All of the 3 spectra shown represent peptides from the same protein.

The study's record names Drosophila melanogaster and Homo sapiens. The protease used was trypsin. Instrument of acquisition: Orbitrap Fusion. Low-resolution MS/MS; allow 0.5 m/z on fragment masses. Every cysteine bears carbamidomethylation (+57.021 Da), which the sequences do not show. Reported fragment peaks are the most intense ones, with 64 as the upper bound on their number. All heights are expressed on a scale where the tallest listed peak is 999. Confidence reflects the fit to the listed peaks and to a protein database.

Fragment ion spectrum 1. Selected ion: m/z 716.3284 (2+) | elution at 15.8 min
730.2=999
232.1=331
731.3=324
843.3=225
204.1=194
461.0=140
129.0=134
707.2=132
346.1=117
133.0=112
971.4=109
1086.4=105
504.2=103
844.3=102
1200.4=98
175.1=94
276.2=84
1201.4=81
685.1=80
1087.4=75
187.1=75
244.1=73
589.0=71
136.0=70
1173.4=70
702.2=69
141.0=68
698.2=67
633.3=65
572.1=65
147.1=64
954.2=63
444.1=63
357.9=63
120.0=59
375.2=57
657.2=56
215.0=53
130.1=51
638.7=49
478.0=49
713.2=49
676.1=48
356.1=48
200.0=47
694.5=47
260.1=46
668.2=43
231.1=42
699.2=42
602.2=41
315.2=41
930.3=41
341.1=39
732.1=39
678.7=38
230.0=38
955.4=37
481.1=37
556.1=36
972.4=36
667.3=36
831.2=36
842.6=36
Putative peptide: CANDQLPEEVTR
Estimated confidence: 0.99
Assigned peaks: 175.1 y1, 276.2 y2, 375.2 y3, 504.2 y4, 633.3 y5, 730.2 y6, 843.3 y7, 971.4 y8, 1086.4 y9, 1200.4 y10, 232.1 b2, 346.1 b3, 461.0 b4, 589.0 b5, 702.2 b6, 713.2 y6-NH3, 444.1 b4-NH3, 572.1 b5-NH3, 685.1 b6-NH3, 133.0 a1, 204.1 a2, 707.2 p-H2O²⁺, 731.3 y6+i, 844.3 y7+i, 972.4 y8+i, 1087.4 y9+i, 1201.4 y10+i

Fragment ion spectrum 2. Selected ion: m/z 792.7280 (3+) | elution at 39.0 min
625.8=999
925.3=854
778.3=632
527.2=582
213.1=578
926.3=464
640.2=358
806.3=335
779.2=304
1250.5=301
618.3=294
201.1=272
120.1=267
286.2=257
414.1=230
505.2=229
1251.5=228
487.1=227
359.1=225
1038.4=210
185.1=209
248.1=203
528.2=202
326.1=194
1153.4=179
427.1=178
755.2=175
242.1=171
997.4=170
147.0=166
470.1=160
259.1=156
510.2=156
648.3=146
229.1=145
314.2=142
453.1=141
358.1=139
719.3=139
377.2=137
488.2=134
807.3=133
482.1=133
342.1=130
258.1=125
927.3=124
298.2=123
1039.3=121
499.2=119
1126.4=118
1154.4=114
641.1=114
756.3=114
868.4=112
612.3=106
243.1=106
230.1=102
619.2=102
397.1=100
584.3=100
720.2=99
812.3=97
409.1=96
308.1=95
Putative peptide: DGLQLIDLEEPDIFCLQETK
Estimated confidence: 0.99
Assigned peaks: 147.0 y1, 248.1 y2, 377.2 y3, 505.2 y4, 618.3 y5, 778.3 y6, 925.3 y7, 1038.4 y8, 1153.4 y9, 1250.5 y10, 625.8 y10²⁺, 286.2 b3, 414.1 b4, 527.2 b5, 640.2 b6, 868.4 b8, 997.4 b9, 1126.4 b10, 359.1 y3-H2O, 487.1 y4-H2O, 397.1 b4-NH3, 510.2 b5-NH3, 258.1 a3, 499.2 a5 or b9²⁺, 612.3 b11²⁺ or a6, 755.2 b7 or y12²⁺, 120.1 Imm-F, 528.2 b5+i, 619.2 y5+i, 641.1 b6+i, 779.2 y6+i, 926.3 y7+i, 1039.3 y8+i, 1154.4 y9+i, 1251.5 y10+i

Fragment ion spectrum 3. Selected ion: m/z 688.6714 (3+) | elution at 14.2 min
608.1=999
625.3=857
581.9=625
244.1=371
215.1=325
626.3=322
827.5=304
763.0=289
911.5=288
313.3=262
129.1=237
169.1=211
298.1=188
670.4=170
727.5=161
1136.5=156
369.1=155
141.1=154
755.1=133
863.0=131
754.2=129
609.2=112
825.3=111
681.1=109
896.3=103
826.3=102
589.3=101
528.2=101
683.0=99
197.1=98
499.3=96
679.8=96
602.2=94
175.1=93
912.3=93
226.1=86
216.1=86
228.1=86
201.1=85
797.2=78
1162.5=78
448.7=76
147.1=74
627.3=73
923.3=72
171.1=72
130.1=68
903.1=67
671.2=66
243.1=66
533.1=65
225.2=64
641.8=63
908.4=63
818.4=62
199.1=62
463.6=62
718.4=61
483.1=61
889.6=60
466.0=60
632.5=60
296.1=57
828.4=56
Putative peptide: ELPAEANGGAEEAAEPPKQR
Estimated confidence: 0.99
Assigned peaks: 175.1 y1, 528.2 y4, 625.3 y5, 313.3 y5²⁺, 825.3 y7, 896.3 y8, 448.7 y8²⁺, 641.8 y12²⁺, 670.4 y13²⁺, 727.5 y14²⁺, 763.0 y15²⁺, 827.5 y16²⁺, 863.0 y17²⁺, 911.5 y18²⁺, 608.1 y18³⁺, 243.1 b2, 1136.5 y10-H2O, 718.4 y14-H2O²⁺, 818.4 y16-H2O²⁺, 215.1 a2, 626.3 y5+i

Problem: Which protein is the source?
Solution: Recombination repair protein 1 (Rrp1, P27864, Drosophila melanogaster).

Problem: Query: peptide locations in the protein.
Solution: ELPAEANGGAEEAAEPPKQR (165-184), DGLQLIDLEEPDIFCLQETK (444-463), CANDQLPEEVTR (464-475).

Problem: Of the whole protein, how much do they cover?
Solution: Of 679 residues, they cover 52 (8%).